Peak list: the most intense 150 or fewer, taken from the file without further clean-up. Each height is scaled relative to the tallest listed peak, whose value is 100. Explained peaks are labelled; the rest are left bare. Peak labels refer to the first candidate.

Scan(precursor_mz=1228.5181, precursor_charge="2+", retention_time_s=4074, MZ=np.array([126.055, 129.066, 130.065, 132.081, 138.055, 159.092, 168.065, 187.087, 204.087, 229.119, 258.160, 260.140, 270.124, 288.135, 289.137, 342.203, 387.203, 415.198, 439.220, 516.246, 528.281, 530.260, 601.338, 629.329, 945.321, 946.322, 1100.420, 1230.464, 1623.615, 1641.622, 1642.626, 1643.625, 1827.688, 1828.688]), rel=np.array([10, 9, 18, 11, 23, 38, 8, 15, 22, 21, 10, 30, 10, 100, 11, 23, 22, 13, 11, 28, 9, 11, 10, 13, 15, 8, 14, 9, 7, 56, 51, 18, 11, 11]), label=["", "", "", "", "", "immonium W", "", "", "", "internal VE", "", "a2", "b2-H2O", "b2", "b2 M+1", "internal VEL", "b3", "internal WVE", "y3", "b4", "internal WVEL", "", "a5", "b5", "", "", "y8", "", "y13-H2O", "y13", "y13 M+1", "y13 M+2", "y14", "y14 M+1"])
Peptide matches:
1) TWVELWPEADEC[Carbamidomethyl]QDEEYEK | 90%
Mass error: +2.2 ppm
Bond coverage: 7 of 18
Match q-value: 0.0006
From protein: Complement C3 (C3, A0A9L0RG95)
Location: 1699-1717
Peptide ends: one end was not made by the enzyme

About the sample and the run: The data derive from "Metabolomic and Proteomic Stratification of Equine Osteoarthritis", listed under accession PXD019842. Source organism: Equus caballus. Conditions of this sample: material: synovial fluid; extract: ProteoMiner depleted. Protein digestion was performed with trypsin. Mass spectrometer: Q Exactive.